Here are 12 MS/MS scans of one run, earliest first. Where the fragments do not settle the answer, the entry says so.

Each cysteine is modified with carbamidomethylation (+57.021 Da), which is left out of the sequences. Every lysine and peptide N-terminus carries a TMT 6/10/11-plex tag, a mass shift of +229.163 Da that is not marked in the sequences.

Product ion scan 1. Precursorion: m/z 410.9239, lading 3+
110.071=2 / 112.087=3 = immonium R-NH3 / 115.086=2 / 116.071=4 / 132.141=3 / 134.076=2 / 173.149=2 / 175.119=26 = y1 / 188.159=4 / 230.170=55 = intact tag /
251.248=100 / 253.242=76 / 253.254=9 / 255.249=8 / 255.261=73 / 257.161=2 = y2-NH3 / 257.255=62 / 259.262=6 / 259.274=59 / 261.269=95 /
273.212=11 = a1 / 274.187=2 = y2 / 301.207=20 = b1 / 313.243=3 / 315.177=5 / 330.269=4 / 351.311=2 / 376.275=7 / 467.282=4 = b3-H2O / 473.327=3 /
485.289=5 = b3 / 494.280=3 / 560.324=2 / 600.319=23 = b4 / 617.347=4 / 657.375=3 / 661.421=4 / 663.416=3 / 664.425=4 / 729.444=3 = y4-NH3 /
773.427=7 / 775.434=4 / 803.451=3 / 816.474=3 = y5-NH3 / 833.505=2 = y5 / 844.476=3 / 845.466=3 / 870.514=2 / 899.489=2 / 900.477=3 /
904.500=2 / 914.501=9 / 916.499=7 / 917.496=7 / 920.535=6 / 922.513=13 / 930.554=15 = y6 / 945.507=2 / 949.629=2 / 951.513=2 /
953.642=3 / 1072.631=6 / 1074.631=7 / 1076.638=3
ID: APSDKVR
Posterior probability: 0.90
Mass error: +0.1 ppm | Backbone bonds with an ion: 6 of 6 | Precursor neutral mass: 1229.750 Da | Order not fixed by the main ion series: none

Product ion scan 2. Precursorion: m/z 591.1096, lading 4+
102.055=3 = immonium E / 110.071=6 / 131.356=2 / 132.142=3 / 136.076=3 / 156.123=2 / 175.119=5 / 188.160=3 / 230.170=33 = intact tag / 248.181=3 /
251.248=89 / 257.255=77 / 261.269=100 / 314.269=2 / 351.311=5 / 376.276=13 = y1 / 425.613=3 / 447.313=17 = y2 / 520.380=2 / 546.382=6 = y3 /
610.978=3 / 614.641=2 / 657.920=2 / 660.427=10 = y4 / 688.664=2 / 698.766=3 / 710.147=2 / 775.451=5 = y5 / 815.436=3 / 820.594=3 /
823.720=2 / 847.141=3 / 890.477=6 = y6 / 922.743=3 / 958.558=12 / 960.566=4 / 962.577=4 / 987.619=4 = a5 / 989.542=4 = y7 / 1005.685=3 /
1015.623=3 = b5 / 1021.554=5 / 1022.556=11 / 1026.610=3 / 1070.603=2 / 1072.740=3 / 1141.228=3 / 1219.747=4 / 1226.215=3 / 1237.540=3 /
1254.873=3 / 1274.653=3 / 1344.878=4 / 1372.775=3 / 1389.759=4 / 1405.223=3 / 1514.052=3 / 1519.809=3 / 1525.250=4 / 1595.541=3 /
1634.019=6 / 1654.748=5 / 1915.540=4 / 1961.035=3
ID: KTEPTKVDDNVAK
Posterior probability: 0.90
Mass error: +0.3 ppm | Backbone bonds with an ion: 8 of 12 | Precursor neutral mass: 2360.409 Da | Order not fixed by the main ion series: K1-T5

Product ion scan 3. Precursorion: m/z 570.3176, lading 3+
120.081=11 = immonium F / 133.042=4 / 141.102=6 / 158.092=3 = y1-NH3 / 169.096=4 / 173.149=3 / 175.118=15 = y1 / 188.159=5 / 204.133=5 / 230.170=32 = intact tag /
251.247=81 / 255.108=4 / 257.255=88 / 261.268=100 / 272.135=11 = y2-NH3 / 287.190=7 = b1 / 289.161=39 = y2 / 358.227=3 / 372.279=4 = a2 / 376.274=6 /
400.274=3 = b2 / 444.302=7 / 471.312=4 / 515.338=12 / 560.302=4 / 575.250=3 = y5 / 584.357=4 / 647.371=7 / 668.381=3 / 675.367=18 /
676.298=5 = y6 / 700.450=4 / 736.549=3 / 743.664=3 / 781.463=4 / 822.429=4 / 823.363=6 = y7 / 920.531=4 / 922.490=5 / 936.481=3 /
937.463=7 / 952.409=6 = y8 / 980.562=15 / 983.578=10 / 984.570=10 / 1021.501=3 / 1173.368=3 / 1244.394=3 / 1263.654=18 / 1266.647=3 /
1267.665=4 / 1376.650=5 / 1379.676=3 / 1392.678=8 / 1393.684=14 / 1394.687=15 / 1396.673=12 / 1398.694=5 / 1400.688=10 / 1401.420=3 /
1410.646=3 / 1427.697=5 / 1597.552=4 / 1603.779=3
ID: GIKEFTGNDNR
Posterior probability: 0.99
Mass error: -0.0 ppm | Backbone bonds with an ion: 8 of 10 | Precursor neutral mass: 1707.931 Da | Order not fixed by the main ion series: G7-D9

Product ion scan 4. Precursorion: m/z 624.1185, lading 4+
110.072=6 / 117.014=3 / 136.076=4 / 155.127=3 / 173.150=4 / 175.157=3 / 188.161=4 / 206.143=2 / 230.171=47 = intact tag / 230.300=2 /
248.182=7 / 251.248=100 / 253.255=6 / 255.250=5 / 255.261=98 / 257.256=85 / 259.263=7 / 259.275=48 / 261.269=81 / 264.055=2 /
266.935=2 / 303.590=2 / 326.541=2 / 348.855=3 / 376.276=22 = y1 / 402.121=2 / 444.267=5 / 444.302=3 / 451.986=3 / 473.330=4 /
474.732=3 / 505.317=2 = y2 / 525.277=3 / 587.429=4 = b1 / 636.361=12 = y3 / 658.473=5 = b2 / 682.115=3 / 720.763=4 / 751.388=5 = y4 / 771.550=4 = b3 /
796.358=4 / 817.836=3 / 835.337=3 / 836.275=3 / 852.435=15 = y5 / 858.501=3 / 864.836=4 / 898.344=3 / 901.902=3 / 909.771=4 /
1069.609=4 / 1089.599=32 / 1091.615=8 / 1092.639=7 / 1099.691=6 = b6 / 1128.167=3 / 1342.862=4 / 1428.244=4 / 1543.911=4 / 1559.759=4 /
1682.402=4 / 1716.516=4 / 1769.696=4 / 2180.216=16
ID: KALQAEQGKTDMEK
Posterior probability: 0.90
Mass error: +0.2 ppm | Backbone bonds with an ion: 9 of 13 | Precursor neutral mass: 2492.445 Da | Order not fixed by the main ion series: Q4-E6, Q7-K9

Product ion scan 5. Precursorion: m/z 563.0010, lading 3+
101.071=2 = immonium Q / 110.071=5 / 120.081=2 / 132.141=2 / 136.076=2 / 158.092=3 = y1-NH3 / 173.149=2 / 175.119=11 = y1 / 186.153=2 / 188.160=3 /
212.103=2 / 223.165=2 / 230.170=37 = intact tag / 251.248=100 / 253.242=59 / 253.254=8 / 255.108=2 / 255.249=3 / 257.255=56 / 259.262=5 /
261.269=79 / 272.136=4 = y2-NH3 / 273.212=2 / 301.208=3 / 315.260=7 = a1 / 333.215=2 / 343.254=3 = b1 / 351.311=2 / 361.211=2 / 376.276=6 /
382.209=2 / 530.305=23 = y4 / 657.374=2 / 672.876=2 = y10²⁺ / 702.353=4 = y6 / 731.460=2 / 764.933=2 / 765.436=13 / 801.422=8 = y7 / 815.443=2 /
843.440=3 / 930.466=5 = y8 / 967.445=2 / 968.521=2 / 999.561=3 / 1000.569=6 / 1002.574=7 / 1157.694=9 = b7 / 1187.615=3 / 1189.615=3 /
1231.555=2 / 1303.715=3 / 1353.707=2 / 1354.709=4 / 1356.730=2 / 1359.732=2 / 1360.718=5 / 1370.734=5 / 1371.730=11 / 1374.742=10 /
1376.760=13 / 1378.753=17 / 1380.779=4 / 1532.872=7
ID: LGKEVGDLQNR
Posterior probability: 0.90
Mass error: -1.1 ppm | Backbone bonds with an ion: 6 of 10 | Precursor neutral mass: 1685.981 Da | Order not fixed by the main ion series: G2-K3, G6-D7, L8-N10

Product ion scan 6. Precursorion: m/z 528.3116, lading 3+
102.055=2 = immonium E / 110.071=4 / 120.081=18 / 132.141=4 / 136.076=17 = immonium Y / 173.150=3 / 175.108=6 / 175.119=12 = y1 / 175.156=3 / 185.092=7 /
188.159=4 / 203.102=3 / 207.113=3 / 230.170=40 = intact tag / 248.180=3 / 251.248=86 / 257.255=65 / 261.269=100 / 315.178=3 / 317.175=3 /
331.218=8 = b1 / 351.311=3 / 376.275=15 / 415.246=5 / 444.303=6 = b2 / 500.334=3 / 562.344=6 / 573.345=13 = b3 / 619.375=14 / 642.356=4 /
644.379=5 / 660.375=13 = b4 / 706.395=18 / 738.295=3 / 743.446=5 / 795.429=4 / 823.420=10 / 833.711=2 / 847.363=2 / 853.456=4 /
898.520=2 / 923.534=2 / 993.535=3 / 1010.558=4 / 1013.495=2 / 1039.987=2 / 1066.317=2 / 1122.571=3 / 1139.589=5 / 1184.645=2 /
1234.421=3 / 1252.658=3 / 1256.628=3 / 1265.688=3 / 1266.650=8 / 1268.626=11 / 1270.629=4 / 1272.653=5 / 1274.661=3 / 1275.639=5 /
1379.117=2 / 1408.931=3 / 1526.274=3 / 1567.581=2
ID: TIESYVEKR
Posterior probability: 0.90
Mass error: -0.1 ppm | Backbone bonds with an ion: 5 of 8 | Precursor neutral mass: 1581.913 Da | Order not fixed by the main ion series: Y5-K8

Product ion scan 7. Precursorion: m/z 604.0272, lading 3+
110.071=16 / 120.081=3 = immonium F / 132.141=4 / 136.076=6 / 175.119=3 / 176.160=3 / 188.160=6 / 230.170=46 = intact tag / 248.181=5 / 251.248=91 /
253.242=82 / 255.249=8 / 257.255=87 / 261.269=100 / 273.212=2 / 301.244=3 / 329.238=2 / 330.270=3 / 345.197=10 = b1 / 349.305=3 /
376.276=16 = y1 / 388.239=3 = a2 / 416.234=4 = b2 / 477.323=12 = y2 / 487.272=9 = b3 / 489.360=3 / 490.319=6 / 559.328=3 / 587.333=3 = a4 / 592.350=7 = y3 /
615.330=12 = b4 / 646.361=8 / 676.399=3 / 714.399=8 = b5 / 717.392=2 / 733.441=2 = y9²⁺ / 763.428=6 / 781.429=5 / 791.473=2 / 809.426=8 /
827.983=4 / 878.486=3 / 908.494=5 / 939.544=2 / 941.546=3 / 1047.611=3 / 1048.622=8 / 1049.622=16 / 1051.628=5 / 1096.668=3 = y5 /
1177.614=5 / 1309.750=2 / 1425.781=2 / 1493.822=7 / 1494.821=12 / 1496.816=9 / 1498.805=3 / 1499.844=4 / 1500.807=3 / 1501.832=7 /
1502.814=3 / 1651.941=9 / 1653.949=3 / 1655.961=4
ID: DAAQVFKDTK
Posterior probability: 0.90
Mass error: -0.4 ppm | Backbone bonds with an ion: 8 of 9 | Precursor neutral mass: 1809.060 Da | Order not fixed by the main ion series: F6-K7

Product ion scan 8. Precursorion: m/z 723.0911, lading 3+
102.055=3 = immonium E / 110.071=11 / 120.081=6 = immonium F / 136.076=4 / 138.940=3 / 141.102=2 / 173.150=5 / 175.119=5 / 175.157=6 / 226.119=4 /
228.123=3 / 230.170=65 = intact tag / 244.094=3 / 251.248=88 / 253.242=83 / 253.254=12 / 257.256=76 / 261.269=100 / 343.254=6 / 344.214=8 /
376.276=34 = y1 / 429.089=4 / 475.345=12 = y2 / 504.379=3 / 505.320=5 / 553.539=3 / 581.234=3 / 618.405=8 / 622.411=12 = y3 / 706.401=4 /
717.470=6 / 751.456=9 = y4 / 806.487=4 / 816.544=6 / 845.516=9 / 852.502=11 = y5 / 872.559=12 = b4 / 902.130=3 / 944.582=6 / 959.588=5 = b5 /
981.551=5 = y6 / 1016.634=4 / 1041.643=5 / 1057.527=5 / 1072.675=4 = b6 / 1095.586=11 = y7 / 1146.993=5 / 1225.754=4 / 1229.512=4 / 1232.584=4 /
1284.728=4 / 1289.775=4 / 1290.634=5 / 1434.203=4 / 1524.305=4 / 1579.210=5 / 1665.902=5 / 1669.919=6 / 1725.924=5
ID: KIGDSINETEFVK
Posterior probability: 0.98
Mass error: +0.5 ppm | Backbone bonds with an ion: 9 of 12 | Precursor neutral mass: 2166.251 Da | Order not fixed by the main ion series: K1-D4

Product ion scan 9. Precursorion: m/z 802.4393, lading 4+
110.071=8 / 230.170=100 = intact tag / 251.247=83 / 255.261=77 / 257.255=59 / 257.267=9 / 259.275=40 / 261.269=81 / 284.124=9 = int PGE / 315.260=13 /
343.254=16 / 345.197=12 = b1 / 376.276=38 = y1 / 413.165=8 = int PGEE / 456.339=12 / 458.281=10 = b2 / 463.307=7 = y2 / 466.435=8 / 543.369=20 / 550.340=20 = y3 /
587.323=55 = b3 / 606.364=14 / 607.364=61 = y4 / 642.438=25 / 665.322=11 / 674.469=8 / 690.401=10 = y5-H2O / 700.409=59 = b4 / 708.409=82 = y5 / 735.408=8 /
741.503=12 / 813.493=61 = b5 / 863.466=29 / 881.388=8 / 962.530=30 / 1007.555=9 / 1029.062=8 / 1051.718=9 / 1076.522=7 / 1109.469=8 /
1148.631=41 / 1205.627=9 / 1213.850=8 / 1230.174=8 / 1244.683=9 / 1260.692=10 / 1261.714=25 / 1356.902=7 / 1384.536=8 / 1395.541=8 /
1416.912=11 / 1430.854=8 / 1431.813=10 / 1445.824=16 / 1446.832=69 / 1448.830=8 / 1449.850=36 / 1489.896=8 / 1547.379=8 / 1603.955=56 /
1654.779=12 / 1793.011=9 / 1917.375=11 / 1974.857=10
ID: DLEIITTNNKPGEEATNSLTGSSK
Posterior probability: 0.90
Mass error: -0.2 ppm | Backbone bonds with an ion: 10 of 23 | Precursor neutral mass: 3205.728 Da | Order not fixed by the main ion series: T6-L19

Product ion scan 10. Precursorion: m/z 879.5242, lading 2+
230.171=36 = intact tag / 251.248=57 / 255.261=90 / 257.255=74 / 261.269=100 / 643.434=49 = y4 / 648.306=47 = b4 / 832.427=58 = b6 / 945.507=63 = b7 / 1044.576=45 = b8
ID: DTSDLAIVAPGLK
Posterior probability: 0.90
Mass error: -0.1 ppm | Backbone bonds with an ion: 5 of 12 | Precursor neutral mass: 1757.034 Da | Order not fixed by the main ion series: D1-D4, L5-A6, P10-K13

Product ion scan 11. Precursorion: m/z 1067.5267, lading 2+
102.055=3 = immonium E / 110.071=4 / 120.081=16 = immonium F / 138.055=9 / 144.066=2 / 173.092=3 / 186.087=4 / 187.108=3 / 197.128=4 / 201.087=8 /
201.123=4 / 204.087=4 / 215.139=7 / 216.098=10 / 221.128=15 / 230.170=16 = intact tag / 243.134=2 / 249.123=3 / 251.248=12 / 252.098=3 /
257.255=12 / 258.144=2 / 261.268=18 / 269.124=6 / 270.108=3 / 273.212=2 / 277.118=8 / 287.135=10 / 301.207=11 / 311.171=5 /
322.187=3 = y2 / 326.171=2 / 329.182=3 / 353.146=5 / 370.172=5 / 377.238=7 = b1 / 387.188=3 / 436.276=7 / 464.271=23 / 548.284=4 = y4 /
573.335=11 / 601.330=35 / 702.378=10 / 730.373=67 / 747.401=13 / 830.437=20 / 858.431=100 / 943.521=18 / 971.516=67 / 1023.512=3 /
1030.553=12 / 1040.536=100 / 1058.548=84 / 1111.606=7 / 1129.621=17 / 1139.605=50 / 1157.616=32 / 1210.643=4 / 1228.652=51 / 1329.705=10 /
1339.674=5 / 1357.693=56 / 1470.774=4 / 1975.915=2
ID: FIQSLTTCYNEPEFR
Posterior probability: 0.60
Precursor neutral mass: 2133.039 Da

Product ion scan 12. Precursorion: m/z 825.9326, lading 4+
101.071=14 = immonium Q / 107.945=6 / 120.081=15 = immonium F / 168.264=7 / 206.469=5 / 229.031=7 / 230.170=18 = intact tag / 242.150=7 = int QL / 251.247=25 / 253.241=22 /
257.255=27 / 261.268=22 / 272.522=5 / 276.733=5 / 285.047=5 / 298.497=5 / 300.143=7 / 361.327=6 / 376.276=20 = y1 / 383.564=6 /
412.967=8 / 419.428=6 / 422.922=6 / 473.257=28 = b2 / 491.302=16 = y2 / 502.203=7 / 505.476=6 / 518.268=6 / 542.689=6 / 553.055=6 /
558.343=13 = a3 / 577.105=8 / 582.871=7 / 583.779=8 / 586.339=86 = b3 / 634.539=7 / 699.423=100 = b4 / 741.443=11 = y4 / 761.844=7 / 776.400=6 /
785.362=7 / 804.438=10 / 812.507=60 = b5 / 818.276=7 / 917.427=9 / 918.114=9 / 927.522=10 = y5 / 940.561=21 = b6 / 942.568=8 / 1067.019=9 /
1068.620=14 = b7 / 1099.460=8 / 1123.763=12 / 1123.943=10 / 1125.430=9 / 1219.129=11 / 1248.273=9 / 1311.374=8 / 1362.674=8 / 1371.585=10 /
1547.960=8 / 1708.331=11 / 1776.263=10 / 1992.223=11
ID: DQLLLQQFLQECDELRDWLHDK
Posterior probability: 0.90
Mass error: -0.0 ppm | Backbone bonds with an ion: 10 of 21 | Precursor neutral mass: 3299.701 Da | Order not fixed by the main ion series: D1-Q2, F8-D17, L19-H20

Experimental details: Sample from Mytilus galloprovincialis. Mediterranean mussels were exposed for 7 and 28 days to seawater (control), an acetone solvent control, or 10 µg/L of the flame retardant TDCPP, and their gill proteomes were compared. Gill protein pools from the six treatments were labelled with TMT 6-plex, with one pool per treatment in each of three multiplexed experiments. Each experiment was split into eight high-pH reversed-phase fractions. Gill proteins extracted in urea/thiourea/CHAPS, pooled (4 gills), acetone-precipitated, reduced, alkylated, trypsin-digested, TMT6plex-labelled, high-pH reversed-phase fractionated (8 fractions); nanoLC-MS/MS on an LTQ Orbitrap Elite. Recorded for this sample: run type: fraction series; material: gills; mixed conditions: control, solvent control (acetone) and TDCPP 10 µg/L at 7 and 28 days; extract: high pH reversed-phase peptide fraction; fraction: fraction 5. Protease for the digest: trypsin. Acquired on LTQ Orbitrap Elite.